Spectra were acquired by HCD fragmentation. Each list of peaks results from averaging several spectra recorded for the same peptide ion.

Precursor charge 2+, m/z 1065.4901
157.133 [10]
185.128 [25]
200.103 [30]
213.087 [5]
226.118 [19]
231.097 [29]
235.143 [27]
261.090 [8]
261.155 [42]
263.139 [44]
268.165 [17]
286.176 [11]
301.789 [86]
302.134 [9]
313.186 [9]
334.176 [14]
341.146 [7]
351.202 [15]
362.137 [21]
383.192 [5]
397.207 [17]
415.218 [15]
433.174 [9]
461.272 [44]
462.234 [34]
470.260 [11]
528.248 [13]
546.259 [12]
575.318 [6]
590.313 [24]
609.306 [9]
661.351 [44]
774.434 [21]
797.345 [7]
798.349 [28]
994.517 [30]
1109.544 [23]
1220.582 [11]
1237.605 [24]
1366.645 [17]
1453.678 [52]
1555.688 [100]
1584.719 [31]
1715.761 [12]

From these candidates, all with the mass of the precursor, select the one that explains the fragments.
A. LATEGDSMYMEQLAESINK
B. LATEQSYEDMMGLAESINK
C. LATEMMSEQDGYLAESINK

C
b and y ion matches: 9 for A, 9 for B and 16 for C.

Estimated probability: 99%
Peaks accounted for:
| m/z | ion |
|---|---|
| 1453.68 | y13 |
| 461.27 | y4 |
| 661.35 | y6 |
| 261.16 | y2 |
| 1584.72 | y14 |
| 994.52 | y9 |
| 231.10 | int TE |
| 185.13 | b2 |
| 590.31 | y5 |
| 1237.61 | y11 |
| 1109.54 | y10 |
| 362.14 | int TEM |
| 774.43 | y7 |
| 268.17 | b3-H2O |
| 1366.65 | y12 |
| 397.21 | b4-H2O |
| 415.22 | b4 |
| 334.18 | int GYL |
| 528.25 | b5-H2O |
| 1715.76 | y15 |
| 546.26 | b5 |
| 1220.58 | y11-NH3 |
| 286.18 | b3 |
| 157.13 | a2 |
| 302.13 | int ATE |
| 433.17 | int ATEM |
| 261.09 | int EM |
| 213.09 | int TE-H2O |